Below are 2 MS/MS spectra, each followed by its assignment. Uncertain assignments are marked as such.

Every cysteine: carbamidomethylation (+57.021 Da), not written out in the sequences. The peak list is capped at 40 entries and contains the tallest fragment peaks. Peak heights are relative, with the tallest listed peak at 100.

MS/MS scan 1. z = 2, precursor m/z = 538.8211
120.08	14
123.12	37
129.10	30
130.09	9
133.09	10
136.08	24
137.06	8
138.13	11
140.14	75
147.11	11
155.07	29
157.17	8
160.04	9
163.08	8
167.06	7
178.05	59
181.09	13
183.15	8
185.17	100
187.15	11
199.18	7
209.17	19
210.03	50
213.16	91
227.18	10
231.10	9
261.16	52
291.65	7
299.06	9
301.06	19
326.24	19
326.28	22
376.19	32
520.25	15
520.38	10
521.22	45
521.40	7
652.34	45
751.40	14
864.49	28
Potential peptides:
1. IVIEQLYAK, probability 0.45
Fragment ions:
185.17 → a2+
213.16 → b2+
129.10 → y1-H2O+
864.49 → y7+
136.08 → imm(Y)
326.24 → b3+
751.40 → y6+
147.11 → y1+
130.09 → y1-NH3+

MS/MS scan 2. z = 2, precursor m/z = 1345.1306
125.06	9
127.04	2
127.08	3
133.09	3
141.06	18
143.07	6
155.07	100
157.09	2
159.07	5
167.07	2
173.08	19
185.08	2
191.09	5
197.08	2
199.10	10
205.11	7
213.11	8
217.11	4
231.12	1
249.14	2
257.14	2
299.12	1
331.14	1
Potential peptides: unassigned

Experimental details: The sample was taken from Homo sapiens. Proximity-labelling proteomics to find proteins interacting with the Kv1.3 potassium channel in Jurkat T cells. TurboID was fused to the N or C terminus of Kv1.3, or to a C-terminal fusion lacking the PDZ-binding motif, and stably expressed. Biotinylated proteins (streptavidin pull-down) and whole-cell proteomes were compared with untransduced control cells (n=3 per group). Proteins were digested with trypsin. The peptides were measured on Q Exactive. Note that fragments of known charge are reported as if singly charged.